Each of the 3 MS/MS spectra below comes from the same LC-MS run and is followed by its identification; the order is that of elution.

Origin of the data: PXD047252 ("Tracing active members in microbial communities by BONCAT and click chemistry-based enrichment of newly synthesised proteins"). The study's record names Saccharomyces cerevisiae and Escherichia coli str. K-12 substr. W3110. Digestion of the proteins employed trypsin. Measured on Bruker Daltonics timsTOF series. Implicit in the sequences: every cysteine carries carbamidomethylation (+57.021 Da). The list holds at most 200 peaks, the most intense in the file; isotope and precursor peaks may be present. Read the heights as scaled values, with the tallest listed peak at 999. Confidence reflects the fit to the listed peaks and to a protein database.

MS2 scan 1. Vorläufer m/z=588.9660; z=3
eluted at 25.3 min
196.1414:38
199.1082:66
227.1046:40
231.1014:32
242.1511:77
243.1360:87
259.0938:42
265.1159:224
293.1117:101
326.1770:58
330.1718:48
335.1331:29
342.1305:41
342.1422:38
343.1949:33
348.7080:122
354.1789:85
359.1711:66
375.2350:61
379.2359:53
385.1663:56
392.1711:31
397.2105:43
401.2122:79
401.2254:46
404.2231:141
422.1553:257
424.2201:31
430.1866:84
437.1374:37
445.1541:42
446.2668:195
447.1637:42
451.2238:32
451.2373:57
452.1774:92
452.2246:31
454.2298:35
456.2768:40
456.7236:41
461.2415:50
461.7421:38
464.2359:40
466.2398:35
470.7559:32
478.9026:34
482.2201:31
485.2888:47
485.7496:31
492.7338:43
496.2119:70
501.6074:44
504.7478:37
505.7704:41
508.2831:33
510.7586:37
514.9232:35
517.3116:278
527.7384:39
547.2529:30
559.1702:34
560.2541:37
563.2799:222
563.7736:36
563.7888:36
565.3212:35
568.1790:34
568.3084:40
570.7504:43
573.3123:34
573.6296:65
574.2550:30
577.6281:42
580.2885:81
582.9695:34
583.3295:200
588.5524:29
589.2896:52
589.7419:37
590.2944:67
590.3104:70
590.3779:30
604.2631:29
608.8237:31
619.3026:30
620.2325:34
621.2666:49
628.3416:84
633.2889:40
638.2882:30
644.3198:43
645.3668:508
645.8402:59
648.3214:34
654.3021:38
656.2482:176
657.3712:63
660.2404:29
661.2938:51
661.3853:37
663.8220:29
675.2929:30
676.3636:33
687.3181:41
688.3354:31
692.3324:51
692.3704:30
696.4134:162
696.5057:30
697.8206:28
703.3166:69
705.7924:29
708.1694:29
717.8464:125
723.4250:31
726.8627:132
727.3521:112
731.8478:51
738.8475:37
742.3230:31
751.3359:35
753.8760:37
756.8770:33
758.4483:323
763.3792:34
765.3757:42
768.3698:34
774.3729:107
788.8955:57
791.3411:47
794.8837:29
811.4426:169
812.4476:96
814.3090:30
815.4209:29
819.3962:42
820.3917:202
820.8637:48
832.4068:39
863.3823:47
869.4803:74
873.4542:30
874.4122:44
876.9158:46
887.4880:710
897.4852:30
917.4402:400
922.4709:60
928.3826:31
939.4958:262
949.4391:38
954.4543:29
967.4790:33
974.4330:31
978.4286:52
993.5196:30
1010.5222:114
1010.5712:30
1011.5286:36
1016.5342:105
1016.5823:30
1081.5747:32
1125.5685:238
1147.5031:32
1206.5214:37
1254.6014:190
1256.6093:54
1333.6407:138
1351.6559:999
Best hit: GLAATPEDAQDIHASIR (99%)
Calculated monoisotopic mass: 1763.8802 Da
Peptide ends: one end was not made by the enzyme
Fragment matches: 242.1511 b3, 342.1305 internal PED, 348.7080 y6(2+), 375.2350 y3, 397.2105 y7-H2O(2+), 446.2668 y4, 461.2415 y8-H2O(2+), 461.7421 y8-H2O(2+)+i, 505.7704 y9(2+), 563.2799 y10(2+), 565.3212 y5-H2O, 582.9695 prec-H2O(3+), 583.3295 y5, 619.3026 y11-NH3(2+), 656.2482 internal PEDAQD, 687.3181 b14-NH3(2+), 696.4134 y6, 717.8464 y13-H2O(2+), 726.8627 y13(2+), 753.8760 y14-NH3(2+), 788.8955 y15-H2O(2+), 811.4426 y7, 812.4476 y7+i, 922.4709 y8-NH3, 939.4958 y8, 954.4543 b10, 993.5196 y9-NH3, 1010.5222 y9, 1011.5286 y9+i, 1125.5685 y10, 1254.6014 y11, 1333.6407 y12-H2O, 1351.6559 y12

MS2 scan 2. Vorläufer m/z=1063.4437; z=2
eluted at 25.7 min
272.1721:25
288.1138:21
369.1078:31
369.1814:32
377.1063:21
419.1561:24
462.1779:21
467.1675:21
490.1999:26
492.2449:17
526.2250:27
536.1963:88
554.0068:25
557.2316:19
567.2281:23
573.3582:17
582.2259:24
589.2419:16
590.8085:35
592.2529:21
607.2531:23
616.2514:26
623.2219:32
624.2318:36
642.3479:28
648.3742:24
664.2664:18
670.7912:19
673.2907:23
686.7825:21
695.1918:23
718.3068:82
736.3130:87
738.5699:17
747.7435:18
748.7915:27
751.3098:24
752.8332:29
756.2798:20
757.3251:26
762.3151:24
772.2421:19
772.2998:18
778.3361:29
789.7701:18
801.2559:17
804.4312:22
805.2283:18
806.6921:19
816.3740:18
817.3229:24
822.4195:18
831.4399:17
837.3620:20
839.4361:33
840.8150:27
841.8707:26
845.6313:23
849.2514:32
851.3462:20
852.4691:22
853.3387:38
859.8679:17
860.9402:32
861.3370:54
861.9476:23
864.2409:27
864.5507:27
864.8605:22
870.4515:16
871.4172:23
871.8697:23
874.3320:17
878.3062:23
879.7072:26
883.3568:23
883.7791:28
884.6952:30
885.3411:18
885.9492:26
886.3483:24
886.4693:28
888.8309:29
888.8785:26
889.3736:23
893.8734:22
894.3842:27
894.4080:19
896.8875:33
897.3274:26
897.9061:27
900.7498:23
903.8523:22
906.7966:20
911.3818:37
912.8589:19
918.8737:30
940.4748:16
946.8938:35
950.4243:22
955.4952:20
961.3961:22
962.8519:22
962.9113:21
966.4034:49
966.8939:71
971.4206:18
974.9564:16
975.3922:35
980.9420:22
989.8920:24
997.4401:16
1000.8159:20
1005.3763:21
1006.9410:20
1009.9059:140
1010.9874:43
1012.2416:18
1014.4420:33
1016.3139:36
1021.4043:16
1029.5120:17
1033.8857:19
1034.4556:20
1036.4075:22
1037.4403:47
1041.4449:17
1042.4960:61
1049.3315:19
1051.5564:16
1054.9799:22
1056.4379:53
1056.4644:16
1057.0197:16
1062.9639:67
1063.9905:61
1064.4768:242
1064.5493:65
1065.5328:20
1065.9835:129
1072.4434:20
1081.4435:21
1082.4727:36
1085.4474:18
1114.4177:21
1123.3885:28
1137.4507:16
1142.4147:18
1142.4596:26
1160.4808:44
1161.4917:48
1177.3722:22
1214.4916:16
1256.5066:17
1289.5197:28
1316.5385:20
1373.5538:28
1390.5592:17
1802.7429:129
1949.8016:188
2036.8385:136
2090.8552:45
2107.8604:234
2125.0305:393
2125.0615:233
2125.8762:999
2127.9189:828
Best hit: ADYADSLTENGTHGSDSVESA (99%)
Calculated monoisotopic mass: 2124.8720 Da
Peptide ends: one end was not made by the enzyme
Fragment matches: 288.1138 y3-H2O, 536.1963 b5, 589.2419 y6-H2O, 607.2531 y6, 623.2219 b6, 686.7825 y14-H2O(2+), 718.3068 b7-H2O, 736.3130 b7, 751.3098 y8, 837.3620 b8, 861.3370 b17(2+), 888.8785 y18(2+), 889.3736 y18(2+)+i, 961.3961 y19-H2O(2+), 966.4034 b9, 966.8939 b19-NH3(2+), 975.3922 b19(2+), 1009.9059 b20-H2O(2+), 1142.4596 y12-H2O, 1160.4808 y12, 1161.4917 y12+i, 1289.5197 y13, 1373.5538 y14-NH3, 1390.5592 y14, 1802.7429 b18-H2O, 1949.8016 b19, 2036.8385 b20, 2125.8762 prec

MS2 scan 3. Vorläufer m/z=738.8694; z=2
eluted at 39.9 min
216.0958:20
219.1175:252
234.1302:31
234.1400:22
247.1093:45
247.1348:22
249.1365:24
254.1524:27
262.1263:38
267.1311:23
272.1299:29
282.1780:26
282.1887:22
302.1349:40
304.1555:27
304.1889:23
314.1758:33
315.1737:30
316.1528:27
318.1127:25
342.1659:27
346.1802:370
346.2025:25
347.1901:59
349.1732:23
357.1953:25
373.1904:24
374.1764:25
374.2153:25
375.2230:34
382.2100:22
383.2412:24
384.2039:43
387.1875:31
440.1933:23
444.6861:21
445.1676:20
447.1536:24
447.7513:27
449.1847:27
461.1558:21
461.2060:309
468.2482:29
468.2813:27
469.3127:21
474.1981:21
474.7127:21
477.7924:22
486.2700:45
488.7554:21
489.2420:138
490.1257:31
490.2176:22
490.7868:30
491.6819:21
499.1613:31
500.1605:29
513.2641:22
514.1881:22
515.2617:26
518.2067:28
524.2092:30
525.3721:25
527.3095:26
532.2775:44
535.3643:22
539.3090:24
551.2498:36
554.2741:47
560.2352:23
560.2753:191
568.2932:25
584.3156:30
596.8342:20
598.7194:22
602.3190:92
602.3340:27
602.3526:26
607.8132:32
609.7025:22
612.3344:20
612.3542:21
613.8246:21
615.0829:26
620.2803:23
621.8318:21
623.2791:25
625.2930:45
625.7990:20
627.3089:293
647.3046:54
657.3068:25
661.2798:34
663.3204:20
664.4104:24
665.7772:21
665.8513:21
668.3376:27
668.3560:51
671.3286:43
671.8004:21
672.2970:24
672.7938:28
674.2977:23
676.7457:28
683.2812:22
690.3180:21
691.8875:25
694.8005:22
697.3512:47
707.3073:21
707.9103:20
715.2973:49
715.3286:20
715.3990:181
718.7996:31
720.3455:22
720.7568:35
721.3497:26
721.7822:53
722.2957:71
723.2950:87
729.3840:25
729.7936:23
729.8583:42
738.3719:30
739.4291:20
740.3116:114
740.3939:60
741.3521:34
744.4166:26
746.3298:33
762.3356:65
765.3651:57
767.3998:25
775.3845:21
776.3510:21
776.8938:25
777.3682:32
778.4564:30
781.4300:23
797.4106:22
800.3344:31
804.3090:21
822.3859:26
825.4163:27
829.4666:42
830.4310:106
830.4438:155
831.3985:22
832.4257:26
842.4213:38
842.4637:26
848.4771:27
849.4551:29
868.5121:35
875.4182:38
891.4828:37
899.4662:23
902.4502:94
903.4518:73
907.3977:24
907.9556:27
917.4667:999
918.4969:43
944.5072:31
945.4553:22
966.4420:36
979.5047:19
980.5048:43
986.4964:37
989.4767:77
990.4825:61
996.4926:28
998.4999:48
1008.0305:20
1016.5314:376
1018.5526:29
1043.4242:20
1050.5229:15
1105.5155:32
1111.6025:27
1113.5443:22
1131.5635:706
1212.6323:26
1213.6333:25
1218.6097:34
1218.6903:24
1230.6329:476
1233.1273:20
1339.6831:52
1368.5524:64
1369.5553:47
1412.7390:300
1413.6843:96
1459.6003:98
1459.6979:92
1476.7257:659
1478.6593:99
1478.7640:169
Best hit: M[Oxidation]VVDVSDLLDQAR (99%)
Calculated monoisotopic mass: 1475.7290 Da
Peptide ends: one end was not made by the enzyme
Fragment matches: 219.1175 a2, 247.1093 b2, 302.1349 internal DVS, 316.1528 internal SDL, 346.1802 b3, 374.2153 y3, 461.2060 b4, 489.2420 y4, 532.2775 a5, 560.2753 b5, 584.3156 y5-H2O, 602.3190 y5, 647.3046 b6, 715.3990 y6, 729.8583 prec-H2O(2+), 762.3356 b7, 830.4310 y7, 875.4182 b8, 899.4662 y8-H2O, 917.4667 y8, 1016.5314 y9, 1113.5443 y10-H2O, 1131.5635 y10, 1212.6323 y11-H2O, 1213.6333 y11-H2O+i, 1230.6329 y11, 1476.7257 prec